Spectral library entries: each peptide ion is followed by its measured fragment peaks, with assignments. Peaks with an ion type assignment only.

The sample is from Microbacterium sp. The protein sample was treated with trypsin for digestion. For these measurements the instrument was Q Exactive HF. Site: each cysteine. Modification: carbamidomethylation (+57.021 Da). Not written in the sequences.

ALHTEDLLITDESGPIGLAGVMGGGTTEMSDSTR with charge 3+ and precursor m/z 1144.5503
268.166 / 133 "int GPI"; 322.188 / 80 "b3"; 363.199 / 382 "y3"; 565.257 / 207 "y5"; 667.301 / 146 "b6"; 696.300 / 237 "y6";
780.389 / 307 "b7"; 825.351 / 91 "y7"; 893.474 / 579 "b8"; 926.385 / 185 "y8"; 1006.562 / 391 "b9"; 1027.450 / 98 "y9";
1084.463 / 190 "y10"; 1141.480 / 356 "y11"; 1198.501 / 999 "y12"; 1222.630 / 99 "b11"; 1329.543 / 850 "y13"; 1351.661 / 147 "b12";
1428.602 / 144 "y14"; 1429.594 / 169 "y14 13C"; 1438.710 / 75 "b13"; 1439.716 / 75 "b13 13C"; 1477.726 / 80 "b30++"; 1485.633 / 514 "y15";
1486.630 / 569 "y15 13C"; 1556.670 / 343 "y16"; 1726.779 / 170 "y18"; 1727.785 / 234 "y18 13C"
Certainty: 0.99

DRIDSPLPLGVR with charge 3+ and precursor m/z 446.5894
112.087 / 65 "immonium R-NH3"; 158.092 / 70 "y1-NH3"; 175.119 / 392 "y1"; 331.209 / 218 "y3"; 444.295 / 85 "y4"; 500.252 / 140 "b4";
541.346 / 999 "y5"; 569.268 / 255 "b5-H2O"; 587.282 / 751 "b5"; 769.427 / 175 "a7"; 797.421 / 81 "b7"
Certainty: 0.99

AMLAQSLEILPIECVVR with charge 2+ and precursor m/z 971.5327
157.134 / 80 "int LA-CO"; 175.090 / 216 "a2"; 175.119 / 175 "y1"; 185.128 / 152 "int LA"; 201.123 / 145 "int SL"; 203.085 / 492 "b2";
287.135 / 96 "int AQS"; 313.186 / 99 "int LAQ"; 316.169 / 441 "b3"; 387.205 / 155 "b4"; 533.286 / 143 "y4"; 872.467 / 999 "y7";
985.549 / 518 "y8"; 1098.631 / 331 "y9"; 1099.638 / 379 "y9 13C"; 1227.681 / 390 "y10"; 1228.681 / 531 "y10 13C"; 1340.764 / 190 "y11";
1427.795 / 217 "y12"
Certainty: 0.99

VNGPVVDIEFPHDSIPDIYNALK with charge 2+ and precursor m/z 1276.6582
254.150 / 102 "int GPV"; 260.197 / 110 "y2"; 331.234 / 144 "y3"; 351.166 / 290 "b4-NH3"; 368.193 / 128 "b4"; 411.224 / 130 "int PVVD";
445.277 / 175 "y4"; 450.235 / 333 "b5-NH3"; 467.261 / 177 "b5"; 549.305 / 136 "b6-NH3"; 608.340 / 229 "y5"; 674.314 / 100 "int PDIYNA";
681.356 / 105 "b7"; 721.424 / 270 "y6"; 933.504 / 910 "y8"; 1070.553 / 91 "b10"; 1133.621 / 220 "y10"; 1248.642 / 130 "y11";
1385.708 / 124 "y12"; 1386.708 / 130 "y12 13C"; 1482.761 / 821 "y13"; 1483.759 / 999 "y13 13C"; 1619.805 / 165 "b15"; 1620.809 / 236 "b15 13C";
1629.828 / 215 "y14"; 1630.829 / 328 "y14 13C"; 1758.884 / 136 "y15"; 1986.990 / 131 "y17"
Certainty: 0.99